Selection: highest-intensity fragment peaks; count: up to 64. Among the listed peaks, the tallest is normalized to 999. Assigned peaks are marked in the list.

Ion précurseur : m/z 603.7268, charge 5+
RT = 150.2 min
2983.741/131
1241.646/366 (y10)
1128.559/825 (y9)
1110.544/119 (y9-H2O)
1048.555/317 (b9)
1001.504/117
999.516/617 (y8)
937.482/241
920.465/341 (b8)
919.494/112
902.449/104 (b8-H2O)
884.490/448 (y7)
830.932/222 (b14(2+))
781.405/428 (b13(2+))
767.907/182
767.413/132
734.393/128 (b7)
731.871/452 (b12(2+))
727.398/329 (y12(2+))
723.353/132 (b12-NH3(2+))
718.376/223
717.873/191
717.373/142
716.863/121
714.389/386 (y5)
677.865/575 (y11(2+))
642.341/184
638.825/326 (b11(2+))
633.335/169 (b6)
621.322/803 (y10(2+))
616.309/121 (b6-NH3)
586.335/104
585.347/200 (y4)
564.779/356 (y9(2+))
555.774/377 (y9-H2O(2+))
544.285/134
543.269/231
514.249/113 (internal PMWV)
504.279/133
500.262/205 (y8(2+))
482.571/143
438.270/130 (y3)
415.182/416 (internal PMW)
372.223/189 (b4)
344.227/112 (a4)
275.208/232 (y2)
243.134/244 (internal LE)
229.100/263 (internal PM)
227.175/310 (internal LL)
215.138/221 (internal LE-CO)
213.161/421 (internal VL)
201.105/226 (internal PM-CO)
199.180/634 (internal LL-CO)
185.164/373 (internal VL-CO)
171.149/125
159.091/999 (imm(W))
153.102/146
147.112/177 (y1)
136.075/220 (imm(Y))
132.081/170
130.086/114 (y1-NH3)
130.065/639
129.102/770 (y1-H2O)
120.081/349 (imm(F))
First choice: KGSVFNTWKPMWVVLLEDGIEFYKK
How sure: 99%
Mods: none | Theoretical neutral mass: 3013.5776 Da | Precursor mass error: +6.6 ppm | Intensity explained: 80% | Cleavages seen: 18 of 24 | Order not fixed by the main ion series: K1-V4, F5-N6, P10-M11, G19-I20

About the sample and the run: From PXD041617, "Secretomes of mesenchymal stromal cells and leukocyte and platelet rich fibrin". The sample was prepared from Homo sapiens. Protease used: trypsin. Instrument used: LTQ Orbitrap Elite. Fragmentation used: HCD.